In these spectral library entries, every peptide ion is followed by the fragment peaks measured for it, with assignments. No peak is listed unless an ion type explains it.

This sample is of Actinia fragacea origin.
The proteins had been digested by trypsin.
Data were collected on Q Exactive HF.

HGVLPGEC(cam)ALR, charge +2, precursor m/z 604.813
110.071	68	H immonium
133.043	6	C(cam) immonium
157.133	5	int(AL-CO)
167.092	5	a2
175.118	8	y1
185.127	6	int(AL)
195.087	45	b2
266.160	5	a3
276.144	26	b3-H2O
294.154	56	b3
379.243	9	a4
407.237	22	b4
595.806	7	prec-H2O++
705.327	5	y6
785.358	8	y7-NH3
802.383	100	y7
915.466	35	y8
1014.535	23	y9
1071.556	44	y10
Est. probability: 99%

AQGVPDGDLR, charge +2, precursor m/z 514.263
175.118	11	y1
183.076	19	b2-NH3
186.086	4	int(QG)
200.102	44	b2
240.097	7	b3-NH3
254.149	2	int(GVP)
257.123	58	b3
271.175	3	y2-NH3
285.154	3	int(QGV)
288.201	65	y2
328.196	18	a4
336.668	5	y6++
338.180	2	b4-H2O
339.165	2	b4-NH3
356.191	6	b4
385.133	6	int(PDGD)
385.218	2	y3-H2O
460.249	23	y4
469.735	2	y9-H2O++
575.274	4	y5
655.299	6	y6-NH3
672.327	100	y6
771.395	5	y7
828.416	42	y8
939.445	2	y9-NH3
Est. probability: 99%

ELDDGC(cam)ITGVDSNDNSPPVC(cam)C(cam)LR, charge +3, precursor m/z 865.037
129.102	3	int(GV-CO)
133.043	5	C(cam) immonium
157.097	4	int(GV)
169.132	3	int(PV-CO)
175.118	5	y1
197.128	6	int(PV)
202.081	3	int(SN)
215.138	14	a2
218.058	3	int(GC(cam))
225.122	5	b2-H2O
230.076	3	int(ND)
243.133	4	b2
288.081	4	int(DDG)
288.201	5	y2
299.097	4	int(DSN-H2O)
317.108	6	int(DSN)
333.085	4	int(DGC(cam))
340.148	4	b3-H2O
373.171	4	int(TGVD)
402.695	8	y6++
432.134	3	int(DSND)
448.110	4	int(DDGC(cam))
448.232	9	y3
451.221	75	y7++
455.175	4	b4-H2O
512.197	5	b5-H2O
608.262	24	y4
672.227	5	b6-H2O
690.234	8	b6
707.326	5	y5
785.310	3	b7-H2O
803.313	3	b7
804.383	47	y6
884.404	3	y7-NH3
886.359	4	b8-H2O
901.434	100	y7
904.362	3	b8
961.383	4	b9
970.455	3	y8-H2O
988.466	18	y8
1060.449	5	b10
1085.482	4	y9-NH3
1102.514	9	y9
1217.530	5	y10
1533.625	3	y13
Est. probability: 99%

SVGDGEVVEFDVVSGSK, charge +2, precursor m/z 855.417
120.080	12	F immonium
129.102	20	y1-H2O
147.112	14	y1
159.112	65	a2
187.107	35	b2
359.116	13	int(GDGE)
378.196	53	y4
477.264	26	y5
527.207	15	b6-H2O
545.212	17	b6
576.330	21	y6
838.419	19	y8
967.461	63	y9
1066.535	100	y10
1165.597	43	y11
1294.631	21	y12
1351.662	17	y13
1523.709	31	y15
Est. probability: 99%

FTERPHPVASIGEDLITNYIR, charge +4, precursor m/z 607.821
102.055	6	E immonium
120.081	5	F immonium
136.075	8	Y immonium
143.118	7	int(VA-CO)
171.112	4	int(VA)
175.118	16	y1
187.071	7	int(GE)
201.123	4	int(SI)
216.097	8	int(TN)
229.118	4	int(DL)
288.202	6	y2
302.096	9	int(GED)
379.159	6	int(TNY)
415.180	5	int(IGED)
451.265	12	y3
482.751	8	b8++
518.270	16	b9++
548.278	4	y4-NH3
552.780	30	b10-H2O++
561.785	23	b10++
565.307	28	y4
618.329	7	b11++
646.838	12	b12++
649.328	5	y5-NH3
666.354	100	y5
711.358	13	b13++
740.378	3	a6
759.864	4	b14-H2O++
760.370	6	b14-H2O++ isotope
768.375	33	b6
768.872	99	b14++
779.438	34	y6
825.413	13	b15++
892.520	4	y7
964.493	7	b8
1035.530	10	b9
1122.561	4	b10
1536.738	3	b14
Est. probability: 99%

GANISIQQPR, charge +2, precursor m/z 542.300
101.071	7	a2
129.066	14	b2
175.118	2	y1
183.112	3	int(IS-H2O)
186.087	2	int(AN)
200.139	15	int(NI-CO)
201.124	2	int(IS)
215.113	2	a3
228.134	4	int(NI)
243.108	35	b3
255.144	6	y2-NH3
257.124	2	int(QQ)
272.171	13	y2
311.170	5	int(SIQ-H2O)
315.165	1	int(NIS)
328.197	10	a4
329.181	1	int(SIQ)
356.191	3	b4
383.203	1	y3-NH3
400.229	9	y3
425.213	2	b5-H2O
426.196	3	b5-NH3
443.224	2	b5
457.240	1	int(SIQQ)
510.278	2	y4-H2O
511.262	2	y4-NH3
528.287	22	y4
538.298	1	b6-H2O
641.371	26	y5
710.391	2	y6-H2O
711.379	3	y6-NH3
728.402	100	y6
841.486	14	y7
938.503	2	y8-NH3
955.530	4	y8
Est. probability: 99%